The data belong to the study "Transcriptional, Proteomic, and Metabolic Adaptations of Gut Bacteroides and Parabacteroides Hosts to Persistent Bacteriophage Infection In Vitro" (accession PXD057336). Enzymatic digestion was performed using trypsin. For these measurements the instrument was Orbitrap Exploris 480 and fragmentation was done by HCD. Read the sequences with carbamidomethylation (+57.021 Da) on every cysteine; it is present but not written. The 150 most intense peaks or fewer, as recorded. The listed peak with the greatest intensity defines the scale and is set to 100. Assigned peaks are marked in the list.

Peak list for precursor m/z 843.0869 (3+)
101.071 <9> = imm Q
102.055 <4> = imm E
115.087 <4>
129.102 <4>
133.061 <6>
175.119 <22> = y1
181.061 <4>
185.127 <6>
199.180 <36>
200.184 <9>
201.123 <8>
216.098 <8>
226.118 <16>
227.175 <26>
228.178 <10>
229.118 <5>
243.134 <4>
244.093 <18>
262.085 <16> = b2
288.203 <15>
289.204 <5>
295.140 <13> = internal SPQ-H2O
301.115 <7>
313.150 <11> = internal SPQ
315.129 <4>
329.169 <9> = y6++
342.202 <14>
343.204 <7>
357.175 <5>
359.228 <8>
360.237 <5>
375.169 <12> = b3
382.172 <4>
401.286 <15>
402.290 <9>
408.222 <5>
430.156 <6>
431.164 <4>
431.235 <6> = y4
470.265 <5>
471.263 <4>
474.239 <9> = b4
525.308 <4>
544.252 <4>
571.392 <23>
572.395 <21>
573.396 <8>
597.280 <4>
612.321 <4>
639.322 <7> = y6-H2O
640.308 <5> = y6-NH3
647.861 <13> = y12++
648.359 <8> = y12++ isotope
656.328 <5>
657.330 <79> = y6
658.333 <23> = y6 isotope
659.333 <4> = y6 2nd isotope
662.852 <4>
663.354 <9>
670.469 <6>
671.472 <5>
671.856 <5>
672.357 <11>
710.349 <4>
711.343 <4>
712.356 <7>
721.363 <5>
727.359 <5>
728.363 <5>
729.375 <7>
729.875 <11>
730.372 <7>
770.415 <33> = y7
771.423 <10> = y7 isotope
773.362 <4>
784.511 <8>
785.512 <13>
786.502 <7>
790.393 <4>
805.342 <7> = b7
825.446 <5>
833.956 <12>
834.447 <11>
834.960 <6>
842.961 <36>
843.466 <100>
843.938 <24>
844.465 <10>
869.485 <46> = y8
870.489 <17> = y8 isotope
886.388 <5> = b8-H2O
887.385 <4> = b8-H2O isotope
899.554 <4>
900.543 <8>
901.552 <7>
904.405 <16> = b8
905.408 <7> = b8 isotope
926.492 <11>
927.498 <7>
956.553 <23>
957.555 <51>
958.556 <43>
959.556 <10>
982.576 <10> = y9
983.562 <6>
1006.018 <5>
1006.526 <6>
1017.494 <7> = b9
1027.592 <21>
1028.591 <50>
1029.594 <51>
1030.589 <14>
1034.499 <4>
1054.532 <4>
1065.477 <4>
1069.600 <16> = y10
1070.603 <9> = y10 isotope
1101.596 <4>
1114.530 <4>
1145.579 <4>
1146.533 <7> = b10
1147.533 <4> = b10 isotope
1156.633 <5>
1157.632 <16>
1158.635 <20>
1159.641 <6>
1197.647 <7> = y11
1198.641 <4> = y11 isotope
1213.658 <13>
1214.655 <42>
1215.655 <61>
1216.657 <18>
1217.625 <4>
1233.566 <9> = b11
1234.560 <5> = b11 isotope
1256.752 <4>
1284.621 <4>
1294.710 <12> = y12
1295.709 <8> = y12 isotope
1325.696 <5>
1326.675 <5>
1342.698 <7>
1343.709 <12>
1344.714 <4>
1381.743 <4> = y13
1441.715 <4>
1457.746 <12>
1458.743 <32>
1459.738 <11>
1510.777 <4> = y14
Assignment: NM[Oxidation]IVTDDVIESPQSIVIPEAANR
Estimated probability: 90%
Runners-up: none in contention
Mods: oxidation on M2
Theoretical neutral mass: 2526.2636 Da
Mass error: -9.8 ppm
Share of listed intensity explained: 27%
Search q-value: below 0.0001
Order not fixed by the main ion series: N1-M2, T5-D7, P18-E19, A20-N22
Another precursor seems to contribute: LLDQGEAGDNVGLLLR, charge 2, m/z 841.96; its peaks: b2 227.175, y2 288.203, b3 342.202, y3 401.286, y5 571.392, b6 656.328, b7 727.359, y9 956.553, y10 1027.592, y11 1156.633, y12 1213.658